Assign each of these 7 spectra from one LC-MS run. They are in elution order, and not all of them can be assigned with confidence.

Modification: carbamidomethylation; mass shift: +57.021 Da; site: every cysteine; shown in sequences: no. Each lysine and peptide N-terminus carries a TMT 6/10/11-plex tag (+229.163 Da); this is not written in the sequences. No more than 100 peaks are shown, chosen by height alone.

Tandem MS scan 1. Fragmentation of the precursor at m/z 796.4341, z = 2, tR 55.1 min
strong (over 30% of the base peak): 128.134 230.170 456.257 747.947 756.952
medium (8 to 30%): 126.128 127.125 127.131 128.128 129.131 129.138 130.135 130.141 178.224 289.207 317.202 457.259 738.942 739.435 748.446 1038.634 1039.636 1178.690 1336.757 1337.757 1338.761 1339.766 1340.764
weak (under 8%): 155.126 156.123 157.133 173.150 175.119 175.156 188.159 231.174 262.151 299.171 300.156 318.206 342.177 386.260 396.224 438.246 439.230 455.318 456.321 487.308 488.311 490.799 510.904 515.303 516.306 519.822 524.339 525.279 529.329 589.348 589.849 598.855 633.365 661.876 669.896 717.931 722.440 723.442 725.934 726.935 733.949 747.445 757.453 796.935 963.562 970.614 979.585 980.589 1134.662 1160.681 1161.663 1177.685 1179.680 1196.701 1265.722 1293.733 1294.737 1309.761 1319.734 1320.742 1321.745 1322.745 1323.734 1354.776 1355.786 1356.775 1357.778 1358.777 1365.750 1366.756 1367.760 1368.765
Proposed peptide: SPTPKS[Phospho]PPSR
Conf.: almost certain, 99%
Next best: nothing close
Peaks accounted for: 126.128 reporter, 127.125 reporter, 127.131 reporter, 128.128 reporter, 128.134 reporter, 129.131 reporter, 129.138 reporter, 130.135 reporter, 130.141 reporter, 175.119 y1, 230.170 tag ion, 231.174 tag ion iso1, 262.151 y2, 289.207 a1, 317.202 b1, 318.206 b1 iso1, 342.177 y3-17, 386.260 a2, 438.246 y4-18, 439.230 y4-17, 456.257 y4, 457.259 y4 iso1, 487.308 a3, 515.303 b3, 516.306 b3 iso1, 519.822 b6-98^2, 525.279 y5-98, 589.348 y9-98^2, 747.445 p-98^2, 979.585 y7-98, 1038.634 b6-98, 1177.685 y9-98

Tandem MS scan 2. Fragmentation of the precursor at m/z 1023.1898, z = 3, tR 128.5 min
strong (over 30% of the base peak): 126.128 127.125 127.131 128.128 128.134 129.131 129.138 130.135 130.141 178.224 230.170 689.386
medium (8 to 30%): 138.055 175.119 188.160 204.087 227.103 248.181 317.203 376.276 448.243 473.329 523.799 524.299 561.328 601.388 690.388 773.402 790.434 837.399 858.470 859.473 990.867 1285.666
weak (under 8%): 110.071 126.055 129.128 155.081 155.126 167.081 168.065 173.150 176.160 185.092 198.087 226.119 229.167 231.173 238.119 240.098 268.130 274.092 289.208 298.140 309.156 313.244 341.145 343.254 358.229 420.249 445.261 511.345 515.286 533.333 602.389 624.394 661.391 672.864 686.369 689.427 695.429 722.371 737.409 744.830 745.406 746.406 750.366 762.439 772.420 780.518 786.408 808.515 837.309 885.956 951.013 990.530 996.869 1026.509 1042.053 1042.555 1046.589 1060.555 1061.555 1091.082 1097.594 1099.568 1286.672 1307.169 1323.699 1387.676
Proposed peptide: SMLQTPPDQNLSGSKS[Phospho]PCPQK
Conf.: more likely than not, 70%
Next best: SMLQTPPDQNLSGS[Phospho]KSPCPQK - less likely, 25%
These differ only in where the modification sits.
Peaks accounted for (best match): 126.128 reporter, 127.125 reporter, 127.131 reporter, 128.128 reporter, 128.134 reporter, 129.128 reporter, 129.131 reporter, 129.138 reporter, 130.135 reporter, 130.141 reporter, 230.170 tag ion, 231.173 tag ion iso1, 289.208 a1, 317.203 b1, 341.145 internal-PDQ, 376.276 y1, 420.249 a2, 448.243 b2, 533.333 a3, 561.328 b3, 601.388 y3, 602.389 y3 iso1, 661.391 a4, 689.386 b4, 690.388 b4 iso1, 762.439 a5, 772.420 b5-18, 773.402 b5-17, 790.434 b5, 858.470 y5, 859.473 y5 iso1, 990.530 p-98^3, 990.867 p-98^3 iso1, 1042.053 y15-98^2, 1042.555 y15-98^2 iso1, 1099.568 b8

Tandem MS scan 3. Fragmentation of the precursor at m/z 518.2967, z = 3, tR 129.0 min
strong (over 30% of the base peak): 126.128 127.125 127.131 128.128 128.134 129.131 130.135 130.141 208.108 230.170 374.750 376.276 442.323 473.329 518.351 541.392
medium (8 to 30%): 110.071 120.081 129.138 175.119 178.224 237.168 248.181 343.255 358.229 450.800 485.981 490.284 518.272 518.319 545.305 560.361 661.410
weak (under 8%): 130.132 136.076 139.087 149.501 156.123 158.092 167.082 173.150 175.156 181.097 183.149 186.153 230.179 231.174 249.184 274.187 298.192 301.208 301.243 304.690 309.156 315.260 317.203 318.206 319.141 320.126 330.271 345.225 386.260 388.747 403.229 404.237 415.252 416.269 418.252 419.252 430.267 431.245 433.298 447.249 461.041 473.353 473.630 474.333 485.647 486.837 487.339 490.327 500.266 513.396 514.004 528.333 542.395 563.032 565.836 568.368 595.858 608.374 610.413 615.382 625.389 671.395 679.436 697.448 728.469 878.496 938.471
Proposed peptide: LVVSS[Phospho]PTSPK
Conf.: highly likely, 95%
Next best: nothing close
Peaks accounted for: 126.128 reporter, 127.125 reporter, 127.131 reporter, 128.128 reporter, 128.134 reporter, 129.131 reporter, 129.138 reporter, 130.132 reporter, 130.135 reporter, 130.141 reporter, 230.170 tag ion, 231.174 tag ion iso1, 237.168 y2^2, 315.260 a1, 343.255 b1, 376.276 y1, 442.323 b2, 473.329 y2, 474.333 y2 iso1, 513.396 a3, 541.392 b3, 542.395 b3 iso1, 560.361 y3, 610.413 b4-18, 661.410 y4, 697.448 b5-98

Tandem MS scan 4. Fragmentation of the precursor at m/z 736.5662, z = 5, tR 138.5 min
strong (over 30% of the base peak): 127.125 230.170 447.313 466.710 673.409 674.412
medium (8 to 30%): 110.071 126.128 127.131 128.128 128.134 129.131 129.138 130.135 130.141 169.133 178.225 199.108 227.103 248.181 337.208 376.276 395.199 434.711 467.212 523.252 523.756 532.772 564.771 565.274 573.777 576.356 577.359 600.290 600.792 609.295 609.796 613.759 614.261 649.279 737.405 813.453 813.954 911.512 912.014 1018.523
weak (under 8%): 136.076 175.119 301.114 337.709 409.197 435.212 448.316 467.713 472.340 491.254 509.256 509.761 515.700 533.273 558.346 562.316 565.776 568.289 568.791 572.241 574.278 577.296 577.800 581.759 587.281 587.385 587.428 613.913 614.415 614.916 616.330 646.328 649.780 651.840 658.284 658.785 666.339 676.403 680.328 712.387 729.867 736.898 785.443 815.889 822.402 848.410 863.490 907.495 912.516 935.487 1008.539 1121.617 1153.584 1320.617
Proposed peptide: SFS[Phospho]M[Oxidation]HDLTAIQGDEPVGHRPYQTLPEAK
Conf.: almost certain, 98%
Next best: nothing close
Peaks accounted for: 110.071 Imm-H, 126.128 reporter, 127.125 reporter, 127.131 reporter, 128.128 reporter, 128.134 reporter, 129.131 reporter, 129.138 reporter, 130.135 reporter, 130.141 reporter, 136.076 Imm-Y, 199.108 internal-EP-28, 227.103 internal-EP, 230.170 tag ion, 301.114 internal-QGD, 337.208 y4^2, 337.709 y4^2 iso1, 376.276 y1, 409.197 b5-98^2, 447.313 y2, 448.316 y2 iso1, 466.710 b6-98^2, 467.212 b6-98^2 iso1, 467.713 b6-98^2 iso2, 515.700 b6^2, 523.252 b7-98^2, 523.756 b7-98^2 iso1, 558.346 y3-18, 572.241 b7^2, 573.777 b8-98^2, 574.278 b8-98^2 iso1, 576.356 y3, 577.359 y3 iso1, 609.295 b9-98^2, 609.796 b9-98^2 iso1, 613.759 b8-18^2, 614.261 b8-18^2 iso1, 649.279 b9-18^2, 649.780 b9-18^2 iso1, 658.284 b9^2, 658.785 b9^2 iso1, 673.409 y4, 674.412 y4 iso1, 680.328 b4-98, 729.867 b11-98^2, 813.453 y12^2, 813.954 y12^2 iso1, 815.889 b13-98^2, 911.512 y14^2, 912.014 y14^2 iso1, 912.516 y14^2 iso2

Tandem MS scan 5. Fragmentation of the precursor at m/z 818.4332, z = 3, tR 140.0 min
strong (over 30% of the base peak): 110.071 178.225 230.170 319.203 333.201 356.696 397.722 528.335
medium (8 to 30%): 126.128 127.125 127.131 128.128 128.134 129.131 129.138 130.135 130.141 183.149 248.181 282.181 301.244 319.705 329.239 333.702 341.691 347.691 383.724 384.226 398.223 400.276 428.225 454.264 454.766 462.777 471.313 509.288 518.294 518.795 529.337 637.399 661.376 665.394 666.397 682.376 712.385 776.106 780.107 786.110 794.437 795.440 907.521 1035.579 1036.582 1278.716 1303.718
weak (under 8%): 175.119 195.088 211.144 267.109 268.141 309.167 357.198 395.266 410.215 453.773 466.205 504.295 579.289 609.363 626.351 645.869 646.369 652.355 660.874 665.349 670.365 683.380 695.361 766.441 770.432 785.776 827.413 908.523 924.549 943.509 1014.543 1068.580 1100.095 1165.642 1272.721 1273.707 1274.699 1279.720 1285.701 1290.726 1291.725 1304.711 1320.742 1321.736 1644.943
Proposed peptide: VAAGHELQPLAIVDQRPS[Phospho]SR
Conf.: more likely than not, 65%
Next best: VAAGHELQPLAIVDQRPSS[Phospho]R - less likely, 30%
These differ only in where the modification sits.
Peaks accounted for (best match): 110.071 Imm-H, 126.128 reporter, 127.125 reporter, 127.131 reporter, 128.128 reporter, 128.134 reporter, 129.131 reporter, 129.138 reporter, 130.135 reporter, 130.141 reporter, 175.119 y1, 183.149 internal-PL-28, 195.088 internal-GH, 211.144 internal-PL, 230.170 tag ion, 267.109 internal-HE, 282.181 internal-PLA, 301.244 a1, 329.239 b1, 333.201 b5^2, 333.702 b5^2 iso1, 356.696 y6-98^2, 357.198 y6-98^2 iso1, 395.266 internal-PLAI, 397.722 b6^2, 398.223 b6^2 iso1, 400.276 b2, 428.225 y4-98, 454.264 b7^2, 454.766 b7^2 iso1, 471.313 b3, 509.288 b8-18^2, 518.294 b8^2, 518.795 b8^2 iso1, 528.335 b4, 529.337 b4 iso1, 609.363 internal-PLAIVD, 637.399 a5, 660.874 y12-98^2, 661.376 y12-98^2 iso1, 665.394 b5, 666.397 b5 iso1, 712.385 y6-98, 766.441 a6, 785.776 p-98^3, 794.437 b6, 795.440 b6 iso1, 827.413 y7-98, 907.521 b7, 908.523 b7 iso1, 1035.579 b8, 1036.582 b8 iso1, 1320.742 y12-98, 1321.736 y12-98 iso1

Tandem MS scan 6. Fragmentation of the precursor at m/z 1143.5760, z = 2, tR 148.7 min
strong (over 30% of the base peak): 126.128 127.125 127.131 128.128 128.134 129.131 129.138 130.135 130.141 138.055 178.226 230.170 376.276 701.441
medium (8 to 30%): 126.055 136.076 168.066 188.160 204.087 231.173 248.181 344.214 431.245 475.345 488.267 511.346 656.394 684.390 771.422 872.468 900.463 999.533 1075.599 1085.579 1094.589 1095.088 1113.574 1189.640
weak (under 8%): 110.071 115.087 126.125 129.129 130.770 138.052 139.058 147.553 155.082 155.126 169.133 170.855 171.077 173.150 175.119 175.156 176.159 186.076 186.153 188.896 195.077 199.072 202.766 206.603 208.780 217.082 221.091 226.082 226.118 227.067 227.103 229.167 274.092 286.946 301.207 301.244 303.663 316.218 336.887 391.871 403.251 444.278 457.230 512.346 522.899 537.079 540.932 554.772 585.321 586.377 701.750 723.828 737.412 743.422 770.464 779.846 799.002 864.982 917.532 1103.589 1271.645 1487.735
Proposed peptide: NSGPVSEVNTGFS[Phospho]PEVK
Conf.: almost certain, 99%
Next best: nothing close
Peaks accounted for: 126.125 reporter, 126.128 reporter, 127.125 reporter, 127.131 reporter, 128.128 reporter, 128.134 reporter, 129.129 reporter, 129.131 reporter, 129.138 reporter, 130.135 reporter, 130.141 reporter, 230.170 tag ion, 231.173 tag ion iso1, 316.218 a1, 344.214 b1, 376.276 y1, 403.251 a2, 431.245 b2, 475.345 y2, 488.267 b3, 585.321 b4, 586.377 y3-18, 656.394 a5, 684.390 b5, 701.441 y4, 743.422 a6, 770.464 y5-98, 771.422 b6, 872.468 a7, 900.463 b7, 917.532 y6-98, 999.533 b8, 1075.599 y8-98, 1085.579 a9, 1094.589 p-98^2, 1095.088 p-98^2 iso1, 1113.574 b9, 1189.640 y9-98, 1271.645 b11, 1487.735 b13-98

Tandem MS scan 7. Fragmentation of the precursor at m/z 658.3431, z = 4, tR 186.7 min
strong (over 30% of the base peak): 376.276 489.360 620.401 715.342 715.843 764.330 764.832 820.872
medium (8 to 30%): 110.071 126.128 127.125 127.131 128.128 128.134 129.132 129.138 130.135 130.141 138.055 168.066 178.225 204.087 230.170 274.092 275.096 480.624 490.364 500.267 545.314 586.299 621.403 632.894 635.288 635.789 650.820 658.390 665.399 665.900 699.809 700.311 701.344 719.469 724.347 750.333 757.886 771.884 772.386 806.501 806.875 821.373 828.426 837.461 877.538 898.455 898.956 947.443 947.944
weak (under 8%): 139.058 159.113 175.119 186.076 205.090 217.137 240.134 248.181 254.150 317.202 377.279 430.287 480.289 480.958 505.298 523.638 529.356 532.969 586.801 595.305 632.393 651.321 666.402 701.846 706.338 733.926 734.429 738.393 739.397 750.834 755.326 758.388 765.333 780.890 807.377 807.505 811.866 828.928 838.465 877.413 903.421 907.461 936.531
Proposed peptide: SNS[Phospho]GRELTDEEILASVMIK
Conf.: highly likely, 85%
Next best: S[Phospho]NSGRELTDEEILASVMIK - less likely, 10%
These differ only in where the modification sits.
Peaks accounted for (best match): 126.128 reporter, 127.125 reporter, 127.131 reporter, 128.128 reporter, 128.134 reporter, 129.132 reporter, 129.138 reporter, 130.135 reporter, 130.141 reporter, 230.170 tag ion, 317.202 b1, 376.276 y1, 377.279 y1 iso1, 489.360 y2, 490.364 y2 iso1, 500.267 b3-98, 586.299 b9-98^2, 586.801 b9-98^2 iso1, 620.401 y3, 621.403 y3 iso1, 635.288 b9^2, 635.789 b9^2 iso1, 650.820 b10-98^2, 651.321 b10-98^2 iso1, 699.809 b10^2, 700.311 b10^2 iso1, 715.342 b11-98^2, 715.843 b11-98^2 iso1, 719.469 y4, 755.326 b11-18^2, 764.330 b11^2, 764.832 b11^2 iso1, 765.333 b11^2 iso2, 771.884 b12-98^2, 772.386 b12-98^2 iso1, 806.501 y5, 807.505 y5 iso1, 811.866 b12-18^2, 820.872 b12^2, 821.373 b12^2 iso1, 828.426 b13-98^2, 828.928 b13-98^2 iso1, 837.461 y13-17^2, 877.413 b13^2, 877.538 y6, 907.461 b15-98^2, 947.443 b15-18^2, 947.944 b15-18^2 iso1

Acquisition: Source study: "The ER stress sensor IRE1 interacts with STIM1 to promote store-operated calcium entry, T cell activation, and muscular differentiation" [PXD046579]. Sample origin: Mus musculus. Phosphoproteomic comparison of IRE1 knockout mouse embryonic fibroblasts with knockout cells re-expressing HA-tagged IRE1, grown in 25 mM glucose medium. Biological replicates of both genotypes were TMT-labelled, pooled and analysed in a single multiplexed run after phosphopeptide enrichment. Recorded for this sample: strain: mouse embryonic fibroblasts; material: cells; medium: 25 mM glucose medium; extract: Fe-NTA phosphopeptide enrichment; mixed genotypes: IRE1 knockout and IRE1 knockout with IRE1-HA re-expression. The enzyme used for digestion was trypsin. How were the spectra acquired? On Orbitrap Fusion Lumos, using HCD.